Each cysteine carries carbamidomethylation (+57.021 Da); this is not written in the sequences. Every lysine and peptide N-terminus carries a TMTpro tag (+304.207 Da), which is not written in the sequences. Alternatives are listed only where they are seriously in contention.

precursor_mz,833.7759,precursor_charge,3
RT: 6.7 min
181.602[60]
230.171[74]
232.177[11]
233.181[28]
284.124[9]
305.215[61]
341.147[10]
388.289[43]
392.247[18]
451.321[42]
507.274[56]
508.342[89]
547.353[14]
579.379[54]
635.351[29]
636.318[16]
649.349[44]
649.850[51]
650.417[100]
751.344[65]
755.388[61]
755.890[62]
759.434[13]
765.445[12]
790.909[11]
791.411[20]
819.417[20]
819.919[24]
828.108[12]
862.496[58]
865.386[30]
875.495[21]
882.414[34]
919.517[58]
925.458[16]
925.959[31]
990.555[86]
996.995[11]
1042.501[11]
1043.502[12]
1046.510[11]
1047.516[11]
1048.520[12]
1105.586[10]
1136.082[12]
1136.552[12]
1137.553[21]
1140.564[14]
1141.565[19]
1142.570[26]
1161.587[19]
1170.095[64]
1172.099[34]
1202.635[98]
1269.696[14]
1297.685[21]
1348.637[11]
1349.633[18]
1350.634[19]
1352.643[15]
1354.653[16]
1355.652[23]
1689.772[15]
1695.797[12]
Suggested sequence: SDEDNKPDAGPDAAGK
ID confidence: 99%
Modifications: only the fixed ones; Chemical formula: C87[13C]21H174N22[15N]6O38; Monoisotopic mass: 2498.3070 Da; Mass error: -0.5 ppm; Bond coverage: 15 of 15; From protein: A-kinase anchor protein 12 (Akap12, Q9WTQ5); Position in protein: 1469-1484; Taxon: Mus musculus
Peak assignments:
  284.124 internal PDA
  305.215 tag ion
  341.147 internal PDAG
  392.247 b1
  451.321 y1
  507.274 b2
  508.342 y2
  547.353 internal NK
  579.379 y3
  636.318 b3
  649.349 b6++
  649.850 b6++ 13C
  650.417 y4
  751.344 b4
  755.388 b8++
  755.890 b8++ 13C
  759.434 internal DNKP
  765.445 y5
  790.909 b9++
  791.411 b9++ 13C
  819.417 b10++
  819.919 b10++ 13C
  828.108 p-NH3+++
  862.496 y6
  865.386 b5
  919.517 y7
  925.458 b12++
  925.959 b12++ 13C
  990.555 y8
  1105.586 y9
  1202.635 y10
  1269.696 a6
  1297.685 b6

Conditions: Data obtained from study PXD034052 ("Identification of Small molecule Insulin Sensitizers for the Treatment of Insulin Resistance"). The sample originates from Mus musculus. Sample details: multiplex: pooled TMTpro-16plex channels of mixed experimental conditions. Protease: trypsin. Instrument used: Orbitrap Eclipse. Fragmentation used: HCD.